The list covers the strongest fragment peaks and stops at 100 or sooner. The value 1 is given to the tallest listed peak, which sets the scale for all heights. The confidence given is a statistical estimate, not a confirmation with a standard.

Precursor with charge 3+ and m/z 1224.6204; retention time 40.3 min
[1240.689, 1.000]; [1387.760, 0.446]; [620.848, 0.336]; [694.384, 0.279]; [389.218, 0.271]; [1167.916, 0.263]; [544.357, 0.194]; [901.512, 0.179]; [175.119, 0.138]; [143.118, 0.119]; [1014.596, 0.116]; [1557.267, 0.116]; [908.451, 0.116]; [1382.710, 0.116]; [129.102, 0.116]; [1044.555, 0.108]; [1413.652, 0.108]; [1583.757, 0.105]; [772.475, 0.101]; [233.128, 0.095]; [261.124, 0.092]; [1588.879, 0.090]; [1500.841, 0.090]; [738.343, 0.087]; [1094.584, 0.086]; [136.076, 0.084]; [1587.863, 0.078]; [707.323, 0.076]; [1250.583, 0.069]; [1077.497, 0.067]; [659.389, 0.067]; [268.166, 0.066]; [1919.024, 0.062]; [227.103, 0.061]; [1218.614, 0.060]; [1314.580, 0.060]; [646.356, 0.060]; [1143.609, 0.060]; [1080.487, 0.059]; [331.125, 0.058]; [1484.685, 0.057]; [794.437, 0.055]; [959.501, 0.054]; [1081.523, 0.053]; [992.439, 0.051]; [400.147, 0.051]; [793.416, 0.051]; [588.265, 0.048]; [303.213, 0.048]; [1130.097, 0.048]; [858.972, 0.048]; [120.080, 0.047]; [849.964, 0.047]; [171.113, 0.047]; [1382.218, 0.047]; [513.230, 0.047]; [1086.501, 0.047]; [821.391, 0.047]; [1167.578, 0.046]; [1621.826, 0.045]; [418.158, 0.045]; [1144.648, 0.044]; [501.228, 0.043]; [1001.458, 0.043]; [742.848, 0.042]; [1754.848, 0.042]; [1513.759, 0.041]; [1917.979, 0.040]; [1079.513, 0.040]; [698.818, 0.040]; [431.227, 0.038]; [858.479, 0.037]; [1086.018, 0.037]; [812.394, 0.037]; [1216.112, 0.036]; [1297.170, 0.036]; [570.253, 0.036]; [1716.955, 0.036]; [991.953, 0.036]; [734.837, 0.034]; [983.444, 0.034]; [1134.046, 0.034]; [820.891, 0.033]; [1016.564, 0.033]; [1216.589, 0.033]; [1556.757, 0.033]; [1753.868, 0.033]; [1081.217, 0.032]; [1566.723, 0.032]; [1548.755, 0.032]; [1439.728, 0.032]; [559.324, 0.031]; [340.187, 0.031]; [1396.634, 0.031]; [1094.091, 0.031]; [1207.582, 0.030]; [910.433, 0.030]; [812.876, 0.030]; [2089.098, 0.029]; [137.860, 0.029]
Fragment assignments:
175.119 y1
303.213 y2
544.357 y4
659.389 y5
772.475 y6
901.512 y7
1014.596 y8
1240.689 y10
620.848 y10 2+
1387.760 y11
694.384 y11 2+
1500.841 y12
1587.863 y13
794.437 y13 2+
858.479 y14 2+
1917.979 y16
959.501 y16 2+
1044.555 y18 2+
1094.091 y19 2+
1382.218 y25 2+
1439.728 y26 2+
1556.757 y28 2+
1167.578 y31 3+
171.113 b2
268.166 b3
431.227 b4
559.324 b5
646.356 b6
793.416 b7
908.451 b8
1079.513 b10
1250.583 b12
1413.652 b13
707.323 b13 2+
1484.685 b14
742.848 b14 2+
1583.757 b15
820.891 b16 2+
1753.868 b17
1086.018 b21 2+
849.964 y14-NH3 2+
1396.634 b13-NH3
698.818 b13-NH3 2+
1566.723 b15-NH3
1077.497 b21-NH3 2+
1134.046 b22-NH3 2+
1207.582 b23-NH3 2+
143.118 a2
1218.614 precursor-NH3 3+
227.103 PE internal
233.128 PY-CO internal
261.124 PY internal
331.125 SDQ internal
340.187 PEI internal
389.218 PYK internal
418.158 SDQS internal
738.343 PYKSFD internal
120.080 Imm-F
136.076 Imm-Y
821.391 b16 2+ M+1
1094.584 y19 2+ M+1
1167.916 y31 3+ M+1
1382.710 y25 2+ M+1
1557.267 y28 2+ M+1
1588.879 y13 M+1
Top hit: GLPYKSFDGNGNYAVGISDQSIFPEIELDQIKR at M+1
Assignment confidence: 80%
Observed mass: 3670.839 Da (M+1 peak)

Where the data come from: The sample comes from Akkermansia muciniphila ATCC BAA-835. Experimental condition: strain: MucT (ATCC BAA-835); material: cells; medium: basal medium; treatment: vehicle control; time: 21 h. The digesting enzyme was trypsin. MS2 spectra: HCD, acquired on Orbitrap Exploris 480.